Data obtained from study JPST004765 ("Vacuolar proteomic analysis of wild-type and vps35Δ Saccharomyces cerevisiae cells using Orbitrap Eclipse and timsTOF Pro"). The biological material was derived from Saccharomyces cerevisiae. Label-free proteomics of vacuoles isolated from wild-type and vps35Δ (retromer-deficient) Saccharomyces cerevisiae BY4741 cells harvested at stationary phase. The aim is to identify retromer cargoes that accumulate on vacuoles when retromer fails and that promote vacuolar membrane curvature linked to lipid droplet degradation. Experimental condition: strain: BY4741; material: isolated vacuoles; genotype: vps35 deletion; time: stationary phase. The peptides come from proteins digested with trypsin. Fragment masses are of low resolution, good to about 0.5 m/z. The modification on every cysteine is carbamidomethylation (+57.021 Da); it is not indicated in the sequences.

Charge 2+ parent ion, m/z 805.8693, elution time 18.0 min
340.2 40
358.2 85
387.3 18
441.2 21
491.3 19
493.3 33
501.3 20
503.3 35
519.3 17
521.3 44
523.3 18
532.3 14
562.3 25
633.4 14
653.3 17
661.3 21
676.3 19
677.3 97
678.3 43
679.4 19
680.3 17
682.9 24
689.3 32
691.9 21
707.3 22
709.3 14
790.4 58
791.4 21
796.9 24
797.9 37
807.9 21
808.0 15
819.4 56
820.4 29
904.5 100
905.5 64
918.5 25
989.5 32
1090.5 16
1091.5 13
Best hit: ELDYWNLDANETK
Probability: 0.99
Chemical formula: C71H103N17O26 | Precursor error: -1.2 ppm | Source protein: Damage-control phosphatase YMR027W (YMR027W, Q04371) | Protein's organism: Saccharomyces cerevisiae | Specificity: one end was not made by the enzyme | Residues the ladder does not order: E1-D3, N10-K13
Peaks accounted for: 340.2: b3-18, 358.2: b3, 491.3: y4, 493.3: a4, 503.3: b4-18, 521.3: b4, 562.3: y5, 677.3: y6, 678.3: y6 iso1, 689.3: b5-18, 707.3: b5, 790.4: y7, 791.4: y7 iso1, 796.9: p-18^2+, 904.5: y8, 905.5: y8 iso1, 1090.5: y9, 1091.5: y9 iso1